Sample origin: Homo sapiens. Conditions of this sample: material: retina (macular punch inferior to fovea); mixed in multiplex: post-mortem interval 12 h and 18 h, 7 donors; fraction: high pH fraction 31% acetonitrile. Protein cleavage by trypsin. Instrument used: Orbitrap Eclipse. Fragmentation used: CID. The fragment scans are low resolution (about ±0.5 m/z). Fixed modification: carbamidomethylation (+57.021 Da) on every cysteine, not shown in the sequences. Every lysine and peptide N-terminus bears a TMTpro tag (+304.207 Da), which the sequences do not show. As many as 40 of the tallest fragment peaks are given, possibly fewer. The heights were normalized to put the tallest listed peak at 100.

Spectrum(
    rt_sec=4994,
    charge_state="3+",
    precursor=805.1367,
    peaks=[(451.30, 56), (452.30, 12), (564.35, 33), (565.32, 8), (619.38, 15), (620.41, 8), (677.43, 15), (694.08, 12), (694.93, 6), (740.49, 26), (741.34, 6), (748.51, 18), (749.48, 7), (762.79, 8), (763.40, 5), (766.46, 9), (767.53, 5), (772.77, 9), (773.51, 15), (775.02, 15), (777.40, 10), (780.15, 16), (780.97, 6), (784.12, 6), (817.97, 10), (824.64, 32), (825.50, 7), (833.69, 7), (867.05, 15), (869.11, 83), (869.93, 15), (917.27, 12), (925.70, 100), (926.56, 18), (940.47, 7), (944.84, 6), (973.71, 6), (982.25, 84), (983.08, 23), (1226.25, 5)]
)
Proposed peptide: YVNNLNTDQLSVALLK (confidence 90%)
Mods: only the fixed ones
Chemical formula: C96[13C]14H183N23[15N]4O32
Intensity explained: 70%
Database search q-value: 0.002
Order not fixed by the main ion series: Y1-N3, N4-L10
Matched peaks:
- 451.30: y1
- 452.30: y1 iso1
- 564.35: y2
- 565.32: y2 iso1
- 677.43: y3
- 740.49: b10 2+
- 748.51: y4
- 749.48: y4 iso1
- 775.02: b11-H2O 2+
- 777.40: b4-H2O
- 784.12: b11 2+
- 824.64: b12-H2O 2+
- 833.69: b12 2+
- 867.05: y13 2+
- 869.11: b13 2+
- 925.70: b14 2+
- 982.25: b15 2+